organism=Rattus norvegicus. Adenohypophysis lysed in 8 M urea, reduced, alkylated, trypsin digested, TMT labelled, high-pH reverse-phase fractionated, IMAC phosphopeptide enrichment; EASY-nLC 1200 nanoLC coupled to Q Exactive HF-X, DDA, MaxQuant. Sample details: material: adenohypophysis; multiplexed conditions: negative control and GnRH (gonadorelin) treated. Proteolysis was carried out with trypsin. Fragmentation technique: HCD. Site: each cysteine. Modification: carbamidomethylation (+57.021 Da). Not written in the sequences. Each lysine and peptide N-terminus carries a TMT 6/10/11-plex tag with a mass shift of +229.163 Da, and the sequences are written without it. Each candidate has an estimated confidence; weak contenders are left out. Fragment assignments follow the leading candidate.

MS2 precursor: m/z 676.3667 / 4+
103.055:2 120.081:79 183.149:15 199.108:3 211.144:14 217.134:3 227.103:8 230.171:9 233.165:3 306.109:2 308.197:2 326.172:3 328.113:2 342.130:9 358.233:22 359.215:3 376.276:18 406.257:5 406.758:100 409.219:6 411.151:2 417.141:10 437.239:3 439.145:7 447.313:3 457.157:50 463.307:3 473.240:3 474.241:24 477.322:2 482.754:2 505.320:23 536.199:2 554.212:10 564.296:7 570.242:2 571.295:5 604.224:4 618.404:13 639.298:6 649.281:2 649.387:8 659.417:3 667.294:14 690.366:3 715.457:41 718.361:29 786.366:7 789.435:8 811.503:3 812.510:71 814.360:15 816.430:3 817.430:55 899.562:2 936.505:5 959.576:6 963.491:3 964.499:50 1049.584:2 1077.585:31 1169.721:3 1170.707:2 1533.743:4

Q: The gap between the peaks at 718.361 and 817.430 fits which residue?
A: Observed difference: 99.069. Matching residue: valine (V). Residue mass: 99.068.

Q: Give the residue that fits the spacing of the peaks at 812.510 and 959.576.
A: Gap 147.066: phenylalanine (F), residue mass 147.068.

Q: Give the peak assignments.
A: 376.276 y1+ +K; 505.320 y2+ +E; 618.404 y3+ +I; 715.457 y4+ +P; 358.233 y4++; 812.510 y5+ +P; 406.758 y5++; 959.576 y6+ +F; 1169.721 y8+ +PL; 359.215 b1+ +E; 474.241 b2+ +D; 571.295 b3+ +P; 718.361 b4+ +F; 817.430 b5+ +V; 964.499 b6+ +F; 1077.585 b7+ +I; 1533.743 b11+; 690.366 a4+; 789.435 a5+; 936.505 a6+; 1049.584 a7+; 183.149 int. IP-CO; 199.108 int. PE-CO; 211.144 int. IP; 227.103 int. PE; 308.197 int. PPI; 326.172 int. DPL; 328.113 int. DDP; 342.130 int. PED; 437.239 int. PPIE; 457.157 int. PEDD; 473.240 int. DPLF; 554.212 int. PEDDP; 667.294 int. PEDDPL; 120.081 imm F; 230.171 tag ion

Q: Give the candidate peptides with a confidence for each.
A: EDPFVFIPEDDPLFPPIEK
How sure: 0.99

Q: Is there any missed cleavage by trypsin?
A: No site was missed.